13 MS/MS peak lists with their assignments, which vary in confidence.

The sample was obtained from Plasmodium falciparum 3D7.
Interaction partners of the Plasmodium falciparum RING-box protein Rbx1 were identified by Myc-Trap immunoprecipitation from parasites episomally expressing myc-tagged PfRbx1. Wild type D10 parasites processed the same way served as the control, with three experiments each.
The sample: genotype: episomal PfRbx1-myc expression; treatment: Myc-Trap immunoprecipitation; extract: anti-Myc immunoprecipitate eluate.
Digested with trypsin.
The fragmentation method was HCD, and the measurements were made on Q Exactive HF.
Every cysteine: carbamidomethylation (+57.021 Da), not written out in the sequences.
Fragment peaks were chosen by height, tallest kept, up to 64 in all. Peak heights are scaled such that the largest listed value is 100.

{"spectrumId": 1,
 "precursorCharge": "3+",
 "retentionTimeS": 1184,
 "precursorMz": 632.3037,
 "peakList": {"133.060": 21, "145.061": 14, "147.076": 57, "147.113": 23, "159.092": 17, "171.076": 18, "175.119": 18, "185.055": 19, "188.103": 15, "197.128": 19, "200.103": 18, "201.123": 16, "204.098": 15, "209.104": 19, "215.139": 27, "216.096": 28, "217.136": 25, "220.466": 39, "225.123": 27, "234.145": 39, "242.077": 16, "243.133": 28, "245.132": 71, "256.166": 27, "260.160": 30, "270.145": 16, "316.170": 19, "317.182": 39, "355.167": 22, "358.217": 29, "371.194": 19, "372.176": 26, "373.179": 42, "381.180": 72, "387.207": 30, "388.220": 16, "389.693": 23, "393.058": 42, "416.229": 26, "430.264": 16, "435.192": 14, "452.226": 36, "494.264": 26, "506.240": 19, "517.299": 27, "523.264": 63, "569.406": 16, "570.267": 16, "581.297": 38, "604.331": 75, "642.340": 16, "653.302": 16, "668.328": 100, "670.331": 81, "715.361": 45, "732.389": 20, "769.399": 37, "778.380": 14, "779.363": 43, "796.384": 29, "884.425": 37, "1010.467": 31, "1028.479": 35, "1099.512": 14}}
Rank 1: NTVHAFVDSGAQSSIM(ox)SK
Posterior probability: 99%
Modified residues: oxidation on M16
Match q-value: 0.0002
From protein: DNA damage-inducible protein 1, putative (PF3D7_1409300, Q8IM03)
Taxon: Plasmodium falciparum
Order not shown by the fragments: N1-T2, V3-H4, S9-G10
Marked peaks:
ion	m/z
internal SG	145.061
y1	147.113
a2	188.103
internal AQ	200.103
internal TV	201.123
internal HA	209.104
b2	216.096
y2	234.145
y3-64	317.182
y3	381.180
y7-18^2+	389.693
y4-64	430.264
internal SSIM(ox)	435.192
b4	452.226
y4	494.264
y10^2+	506.240
y5-64	517.299
b5	523.264
y5	581.297
y6-64	604.331
b6-17	653.302
y6	668.328
b6	670.331
y7-64	732.389
b7	769.399
y7-18	778.380
y7-17	779.363
y7	796.384
b8	884.425
b10-18	1010.467
b10	1028.479
b11	1099.512

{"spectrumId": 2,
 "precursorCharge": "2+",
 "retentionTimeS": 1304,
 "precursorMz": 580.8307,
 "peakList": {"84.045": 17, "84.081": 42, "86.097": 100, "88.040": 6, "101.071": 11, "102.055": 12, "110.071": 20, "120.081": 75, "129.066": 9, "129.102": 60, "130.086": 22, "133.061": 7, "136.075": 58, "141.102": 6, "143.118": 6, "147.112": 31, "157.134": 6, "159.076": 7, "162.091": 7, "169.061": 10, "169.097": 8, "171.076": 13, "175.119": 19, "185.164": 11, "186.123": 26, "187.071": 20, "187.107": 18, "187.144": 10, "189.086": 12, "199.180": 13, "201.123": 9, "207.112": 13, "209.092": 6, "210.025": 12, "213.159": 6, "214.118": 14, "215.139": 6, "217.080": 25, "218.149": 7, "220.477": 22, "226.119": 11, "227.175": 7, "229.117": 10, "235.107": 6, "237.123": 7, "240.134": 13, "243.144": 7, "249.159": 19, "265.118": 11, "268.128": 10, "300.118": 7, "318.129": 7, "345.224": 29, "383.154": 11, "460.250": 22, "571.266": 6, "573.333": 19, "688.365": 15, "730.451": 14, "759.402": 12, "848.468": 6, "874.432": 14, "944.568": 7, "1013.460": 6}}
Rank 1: TDTLDLLNKK
Posterior probability: 90%
Modified residues: none
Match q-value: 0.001
From protein: Asparagine-rich protein (PF3D7_0410800, Q9U0I0)
Taxon: Plasmodium falciparum
Order not shown by the fragments: T1-D2, D5-K9
Marked peaks:
ion	m/z
Imm-K-17	84.081
Imm-L/I	86.097
Imm-D	88.040
y1-18	129.102
y1-17	130.086
y1	147.112
a2	189.086
b2	217.080
b3-18	300.118
b3	318.129
y6	730.451
y8	944.568

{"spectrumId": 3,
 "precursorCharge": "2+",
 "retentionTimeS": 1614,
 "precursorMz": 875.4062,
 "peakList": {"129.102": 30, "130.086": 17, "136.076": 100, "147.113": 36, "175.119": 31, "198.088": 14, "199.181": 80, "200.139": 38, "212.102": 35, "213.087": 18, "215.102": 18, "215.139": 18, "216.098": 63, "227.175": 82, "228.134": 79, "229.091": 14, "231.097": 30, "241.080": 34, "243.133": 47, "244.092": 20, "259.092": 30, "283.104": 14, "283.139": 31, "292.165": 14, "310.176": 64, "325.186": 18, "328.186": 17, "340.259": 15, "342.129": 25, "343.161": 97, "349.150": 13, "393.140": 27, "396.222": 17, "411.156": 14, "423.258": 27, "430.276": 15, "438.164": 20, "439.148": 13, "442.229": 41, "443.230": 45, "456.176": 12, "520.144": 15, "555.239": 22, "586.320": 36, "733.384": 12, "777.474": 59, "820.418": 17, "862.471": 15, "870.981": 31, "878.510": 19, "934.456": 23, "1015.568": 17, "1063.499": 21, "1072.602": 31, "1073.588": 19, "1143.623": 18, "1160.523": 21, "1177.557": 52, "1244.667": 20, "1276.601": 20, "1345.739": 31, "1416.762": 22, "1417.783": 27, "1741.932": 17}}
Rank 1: EETNVNENSFYIYK
Posterior probability: 99%
Modified residues: none
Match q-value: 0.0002
From protein: Uncharacterized protein (PF3D7_0420600, A0A146LZZ4)
Taxon: Plasmodium falciparum
Order not shown by the fragments: T3-N4
Marked peaks:
ion	m/z
y1-18	129.102
y1-17	130.086
Imm-Y	136.076
y1	147.113
a2	231.097
b2-18	241.080
b2	259.092
y2-18	292.165
y2	310.176
b3-18	342.129
internal VNE	343.161
internal NSF	349.150
y3	423.258
b4-18	456.176
b5-18	555.239
y4	586.320
y5	733.384
y6	820.418
y7	934.456
y8	1063.499
y9-17	1160.523
y9	1177.557
y10	1276.601

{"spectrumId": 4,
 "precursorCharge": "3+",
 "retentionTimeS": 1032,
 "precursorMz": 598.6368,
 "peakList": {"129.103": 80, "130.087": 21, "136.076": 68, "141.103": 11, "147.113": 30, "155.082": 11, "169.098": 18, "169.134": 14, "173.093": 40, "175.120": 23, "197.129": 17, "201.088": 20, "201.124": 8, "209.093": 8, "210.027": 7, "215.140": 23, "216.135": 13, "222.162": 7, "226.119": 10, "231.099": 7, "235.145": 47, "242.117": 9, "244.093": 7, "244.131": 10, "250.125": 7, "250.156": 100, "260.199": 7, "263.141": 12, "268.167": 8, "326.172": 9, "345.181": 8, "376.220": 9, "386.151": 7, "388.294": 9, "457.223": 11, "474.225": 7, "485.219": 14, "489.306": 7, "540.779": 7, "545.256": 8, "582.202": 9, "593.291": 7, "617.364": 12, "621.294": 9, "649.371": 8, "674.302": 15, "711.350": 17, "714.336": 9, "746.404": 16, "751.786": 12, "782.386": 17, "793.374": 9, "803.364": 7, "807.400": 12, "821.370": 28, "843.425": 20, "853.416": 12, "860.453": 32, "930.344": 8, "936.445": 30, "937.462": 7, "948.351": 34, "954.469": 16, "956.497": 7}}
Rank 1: AESKEEFINENDKIK
Posterior probability: 99%
Modified residues: none
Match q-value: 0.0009
From protein: Erythrocyte membrane-associated antigen (PF3D7_0703500, Q8IC35)
Taxon: Plasmodium falciparum
Order not shown by the fragments: A1-E2, S3-E5, N11-D12
Marked peaks:
ion	m/z
y1-18	129.103
y1-17	130.087
y1	147.113
a2	173.093
b2	201.088
y2	260.199
internal ESK	345.181
y3	388.294
internal ESKE	474.225
b5	545.256
y5	617.364
b6	674.302
y6	746.404
a7	793.374
b7-18	803.364
b7	821.370
y7-17	843.425
y14-17^2+	853.416
y7	860.453
y8-17	956.497

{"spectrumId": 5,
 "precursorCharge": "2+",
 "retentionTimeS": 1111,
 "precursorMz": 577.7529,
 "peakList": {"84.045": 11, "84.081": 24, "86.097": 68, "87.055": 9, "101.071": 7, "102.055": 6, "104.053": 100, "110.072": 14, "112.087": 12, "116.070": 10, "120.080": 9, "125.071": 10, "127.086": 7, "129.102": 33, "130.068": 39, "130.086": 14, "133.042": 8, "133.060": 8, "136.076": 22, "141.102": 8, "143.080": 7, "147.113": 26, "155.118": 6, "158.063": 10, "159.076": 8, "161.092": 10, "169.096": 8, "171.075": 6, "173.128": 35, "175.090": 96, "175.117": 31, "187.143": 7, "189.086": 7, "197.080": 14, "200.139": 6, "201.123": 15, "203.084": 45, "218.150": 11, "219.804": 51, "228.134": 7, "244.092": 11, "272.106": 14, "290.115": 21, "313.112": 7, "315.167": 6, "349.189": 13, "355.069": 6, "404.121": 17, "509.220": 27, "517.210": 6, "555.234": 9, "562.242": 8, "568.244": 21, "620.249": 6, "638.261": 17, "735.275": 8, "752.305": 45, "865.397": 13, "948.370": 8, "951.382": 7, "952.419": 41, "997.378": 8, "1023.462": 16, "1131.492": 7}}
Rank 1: MASLNECMAK
Posterior probability: 99%
Modified residues: only the fixed ones
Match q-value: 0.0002
From protein: Apoptosis-inducing factor, putative (PF3D7_0720400, Q8IBP8)
Taxon: Plasmodium falciparum
Order not shown by the fragments: none
Marked peaks:
ion	m/z
Imm-E-18	84.045
Imm-K-17	84.081
Imm-L/I	86.097
Imm-N	87.055
Imm-E	102.055
Imm-M	104.053
y1-18	129.102
y1-17	130.086
Imm-C(cam)	133.042
y1	147.113
internal AS	159.076
a2	175.090
y2-18	200.139
y2-17	201.123
b2	203.084
y2	218.150
internal LN	228.134
internal NE	244.092
b3-18	272.106
b3	290.115
internal SLN	315.167
y3	349.189
internal NEC	404.121
y4	509.220
internal LNEC	517.210
y5-18	620.249
y5	638.261
y6-17	735.275
y6	752.305
y7	865.397
y8	952.419
y9	1023.462

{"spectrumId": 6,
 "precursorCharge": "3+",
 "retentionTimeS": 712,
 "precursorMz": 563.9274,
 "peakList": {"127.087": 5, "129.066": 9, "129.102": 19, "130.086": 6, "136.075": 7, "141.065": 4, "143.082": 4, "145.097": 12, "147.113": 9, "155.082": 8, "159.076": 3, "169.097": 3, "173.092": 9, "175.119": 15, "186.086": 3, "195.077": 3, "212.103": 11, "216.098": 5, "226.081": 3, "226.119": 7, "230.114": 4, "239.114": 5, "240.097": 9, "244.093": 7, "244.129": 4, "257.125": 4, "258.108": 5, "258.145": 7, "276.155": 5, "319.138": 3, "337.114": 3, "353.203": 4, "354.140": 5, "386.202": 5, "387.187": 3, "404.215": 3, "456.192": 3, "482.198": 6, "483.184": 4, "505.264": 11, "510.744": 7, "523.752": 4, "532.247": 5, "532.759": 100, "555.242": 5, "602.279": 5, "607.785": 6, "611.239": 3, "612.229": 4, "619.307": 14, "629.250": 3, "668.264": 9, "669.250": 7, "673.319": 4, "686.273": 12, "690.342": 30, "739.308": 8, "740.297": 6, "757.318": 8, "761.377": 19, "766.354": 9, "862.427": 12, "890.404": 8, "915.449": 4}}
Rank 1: QQNEEGAATAANTQEK
Posterior probability: 99%
Modified residues: none
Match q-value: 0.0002
From protein: Small exported membrane protein 1 (PF3D7_0702400, Q8IC43)
Taxon: Plasmodium falciparum
Order not shown by the fragments: N3-E5
Marked peaks:
ion	m/z
internal GA	129.066
y1-18	129.102
y1-17	130.086
internal AA	143.082
internal AT-28	145.097
y1	147.113
internal AT-18	155.082
internal AT	173.092
internal AN	186.086
internal TQ-18	212.103
internal NT	216.098
internal NE-18	226.081
internal TQ	230.114
b2-18	239.114
b2-17	240.097
internal NE	244.093
y4-18^2+	244.129
b2	257.125
internal QE	258.108
y2-18	258.145
y2	276.155
b3-17	354.140
y3-18	386.202
y3-17	387.187
y3	404.215
b4-18	482.198
b4-17	483.184
y4	505.264
y5-17	602.279
b5-18	611.239
b5-17	612.229
y5	619.307
b5	629.250
b6-18	668.264
b6-17	669.250
y6-17	673.319
b6	686.273
y6	690.342
b7-18	739.308
b7-17	740.297
b7	757.318
y7	761.377
y8	862.427
y9-18	915.449

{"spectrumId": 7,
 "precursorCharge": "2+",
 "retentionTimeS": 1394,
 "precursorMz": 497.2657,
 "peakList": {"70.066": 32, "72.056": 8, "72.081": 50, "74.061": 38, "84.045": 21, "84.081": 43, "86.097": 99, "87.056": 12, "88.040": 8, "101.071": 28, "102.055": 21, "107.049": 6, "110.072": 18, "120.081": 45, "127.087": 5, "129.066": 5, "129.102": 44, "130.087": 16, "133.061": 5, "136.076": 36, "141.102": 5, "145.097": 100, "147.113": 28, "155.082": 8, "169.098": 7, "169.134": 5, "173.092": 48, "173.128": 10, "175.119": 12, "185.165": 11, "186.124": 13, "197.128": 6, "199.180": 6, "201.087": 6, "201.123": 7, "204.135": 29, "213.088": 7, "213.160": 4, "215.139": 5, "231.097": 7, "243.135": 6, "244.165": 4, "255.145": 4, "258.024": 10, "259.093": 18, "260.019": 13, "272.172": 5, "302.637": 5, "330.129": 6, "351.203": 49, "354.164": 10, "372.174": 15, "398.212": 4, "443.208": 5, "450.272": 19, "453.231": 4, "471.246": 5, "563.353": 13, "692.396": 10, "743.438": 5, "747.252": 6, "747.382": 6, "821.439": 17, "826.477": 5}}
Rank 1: TAEEIVFGK
Posterior probability: 99%
Modified residues: none
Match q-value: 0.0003
From protein: ATP-dependent zinc metalloprotease FTSH 1 (PF3D7_1239700, Q8I526)
Taxon: Plasmodium falciparum
Order not shown by the fragments: T1-A2
Marked peaks:
ion	m/z
Imm-V	72.081
a1	74.061
Imm-E-18	84.045
Imm-K-17	84.081
Imm-L/I	86.097
Imm-E	102.055
Imm-F	120.081
y1-18	129.102
y1-17	130.087
a2	145.097
y1	147.113
b2-18	155.082
b2	173.092
internal IV-28	185.165
y2-18	186.124
internal AE	201.087
y2	204.135
internal IV	213.160
internal EI-28	215.139
internal EE-28	231.097
internal EI	243.135
internal EE	259.093
internal AEE	330.129
y3	351.203
internal EEI-18	354.164
internal EEI	372.174
y4	450.272
internal EEIV	471.246
y5	563.353
y6	692.396
y7	821.439

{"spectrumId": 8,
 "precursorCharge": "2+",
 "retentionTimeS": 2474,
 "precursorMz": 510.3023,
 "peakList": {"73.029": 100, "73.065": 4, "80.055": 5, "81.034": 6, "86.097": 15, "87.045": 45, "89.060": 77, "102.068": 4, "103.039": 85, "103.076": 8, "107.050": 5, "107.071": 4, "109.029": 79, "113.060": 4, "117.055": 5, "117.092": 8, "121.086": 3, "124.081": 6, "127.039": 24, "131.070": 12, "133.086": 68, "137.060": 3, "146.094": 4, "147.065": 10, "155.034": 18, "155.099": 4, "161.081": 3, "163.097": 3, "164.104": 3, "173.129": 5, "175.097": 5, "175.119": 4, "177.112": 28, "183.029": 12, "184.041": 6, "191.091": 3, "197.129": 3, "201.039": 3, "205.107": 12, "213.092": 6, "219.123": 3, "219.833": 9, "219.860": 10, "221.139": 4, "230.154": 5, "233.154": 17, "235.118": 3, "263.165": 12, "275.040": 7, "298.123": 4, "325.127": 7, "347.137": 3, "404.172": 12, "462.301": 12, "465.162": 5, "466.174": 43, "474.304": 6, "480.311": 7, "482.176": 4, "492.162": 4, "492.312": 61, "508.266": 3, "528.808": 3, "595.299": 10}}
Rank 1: none found

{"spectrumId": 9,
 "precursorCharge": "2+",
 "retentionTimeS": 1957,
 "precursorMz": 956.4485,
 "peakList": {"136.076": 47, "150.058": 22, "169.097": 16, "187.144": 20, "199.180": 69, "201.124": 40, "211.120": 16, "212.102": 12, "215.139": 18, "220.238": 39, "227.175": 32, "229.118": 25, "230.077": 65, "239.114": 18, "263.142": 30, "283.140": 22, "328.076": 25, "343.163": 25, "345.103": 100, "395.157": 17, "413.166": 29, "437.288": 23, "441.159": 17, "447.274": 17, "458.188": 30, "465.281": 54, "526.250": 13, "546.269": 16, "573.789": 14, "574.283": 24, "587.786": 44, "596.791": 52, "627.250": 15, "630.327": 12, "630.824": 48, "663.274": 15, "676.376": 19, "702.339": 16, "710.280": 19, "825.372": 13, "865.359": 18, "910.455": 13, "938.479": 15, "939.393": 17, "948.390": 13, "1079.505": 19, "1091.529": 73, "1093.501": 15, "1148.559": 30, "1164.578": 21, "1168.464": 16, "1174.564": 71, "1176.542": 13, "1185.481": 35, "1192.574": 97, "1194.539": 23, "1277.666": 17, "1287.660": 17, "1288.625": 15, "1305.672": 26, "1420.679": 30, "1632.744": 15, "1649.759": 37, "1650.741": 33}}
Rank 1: none found

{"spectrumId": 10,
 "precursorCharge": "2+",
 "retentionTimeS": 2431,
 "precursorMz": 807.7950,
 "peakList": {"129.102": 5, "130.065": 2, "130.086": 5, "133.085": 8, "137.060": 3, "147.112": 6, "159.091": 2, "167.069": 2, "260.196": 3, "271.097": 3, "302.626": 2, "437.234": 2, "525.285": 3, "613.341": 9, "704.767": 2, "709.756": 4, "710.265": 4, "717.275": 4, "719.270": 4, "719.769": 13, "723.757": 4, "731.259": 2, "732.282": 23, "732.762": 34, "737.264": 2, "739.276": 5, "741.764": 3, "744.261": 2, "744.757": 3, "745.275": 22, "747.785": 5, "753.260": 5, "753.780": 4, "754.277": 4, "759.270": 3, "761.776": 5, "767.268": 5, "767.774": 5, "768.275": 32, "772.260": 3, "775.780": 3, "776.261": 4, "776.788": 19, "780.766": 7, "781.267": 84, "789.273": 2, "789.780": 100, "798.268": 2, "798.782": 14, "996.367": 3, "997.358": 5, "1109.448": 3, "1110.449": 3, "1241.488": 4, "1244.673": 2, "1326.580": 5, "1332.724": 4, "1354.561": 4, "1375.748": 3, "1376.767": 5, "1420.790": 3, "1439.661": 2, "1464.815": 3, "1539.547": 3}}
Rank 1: no confident match

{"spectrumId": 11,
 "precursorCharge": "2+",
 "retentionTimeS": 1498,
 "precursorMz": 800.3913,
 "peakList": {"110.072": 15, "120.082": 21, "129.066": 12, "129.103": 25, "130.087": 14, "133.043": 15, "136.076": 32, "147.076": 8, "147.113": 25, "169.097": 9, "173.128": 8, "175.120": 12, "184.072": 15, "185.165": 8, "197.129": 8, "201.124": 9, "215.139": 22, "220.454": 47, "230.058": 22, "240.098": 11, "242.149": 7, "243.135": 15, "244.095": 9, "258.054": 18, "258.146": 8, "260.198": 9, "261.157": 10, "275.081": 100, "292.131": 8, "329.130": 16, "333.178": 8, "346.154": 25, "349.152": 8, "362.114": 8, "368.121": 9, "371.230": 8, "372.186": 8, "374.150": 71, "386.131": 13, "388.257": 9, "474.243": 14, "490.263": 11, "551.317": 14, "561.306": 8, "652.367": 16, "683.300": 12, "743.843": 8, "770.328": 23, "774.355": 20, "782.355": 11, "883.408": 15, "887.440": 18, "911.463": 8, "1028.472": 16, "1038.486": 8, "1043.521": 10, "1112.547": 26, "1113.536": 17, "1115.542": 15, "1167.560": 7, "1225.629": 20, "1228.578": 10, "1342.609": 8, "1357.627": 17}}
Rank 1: unidentified

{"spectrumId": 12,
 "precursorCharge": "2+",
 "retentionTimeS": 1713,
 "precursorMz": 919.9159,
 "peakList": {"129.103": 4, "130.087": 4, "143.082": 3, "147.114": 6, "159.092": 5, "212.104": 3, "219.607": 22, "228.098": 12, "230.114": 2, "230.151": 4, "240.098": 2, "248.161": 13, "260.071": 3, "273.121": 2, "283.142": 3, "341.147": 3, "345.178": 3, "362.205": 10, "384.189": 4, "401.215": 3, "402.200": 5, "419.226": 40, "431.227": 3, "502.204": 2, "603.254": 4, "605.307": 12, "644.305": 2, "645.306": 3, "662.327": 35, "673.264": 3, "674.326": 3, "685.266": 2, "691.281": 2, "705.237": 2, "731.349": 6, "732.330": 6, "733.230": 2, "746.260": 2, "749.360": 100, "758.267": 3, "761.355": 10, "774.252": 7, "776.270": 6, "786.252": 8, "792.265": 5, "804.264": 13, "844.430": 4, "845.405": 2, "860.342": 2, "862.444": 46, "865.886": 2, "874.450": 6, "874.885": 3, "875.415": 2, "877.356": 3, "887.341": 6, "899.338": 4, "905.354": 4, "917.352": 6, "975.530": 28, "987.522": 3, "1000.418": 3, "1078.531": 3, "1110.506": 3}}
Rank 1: none found

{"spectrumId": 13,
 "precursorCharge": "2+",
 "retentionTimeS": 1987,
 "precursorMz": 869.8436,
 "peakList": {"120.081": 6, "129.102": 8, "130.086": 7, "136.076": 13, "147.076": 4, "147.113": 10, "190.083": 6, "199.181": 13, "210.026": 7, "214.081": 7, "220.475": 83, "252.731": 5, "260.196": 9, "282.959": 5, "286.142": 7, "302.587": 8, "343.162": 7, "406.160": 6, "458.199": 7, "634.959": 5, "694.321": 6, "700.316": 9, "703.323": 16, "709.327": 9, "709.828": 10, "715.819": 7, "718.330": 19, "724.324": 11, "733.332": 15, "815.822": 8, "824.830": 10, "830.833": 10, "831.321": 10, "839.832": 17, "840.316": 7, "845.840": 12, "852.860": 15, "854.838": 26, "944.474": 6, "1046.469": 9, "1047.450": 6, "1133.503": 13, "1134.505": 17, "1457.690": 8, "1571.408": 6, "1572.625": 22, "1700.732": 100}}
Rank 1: unassigned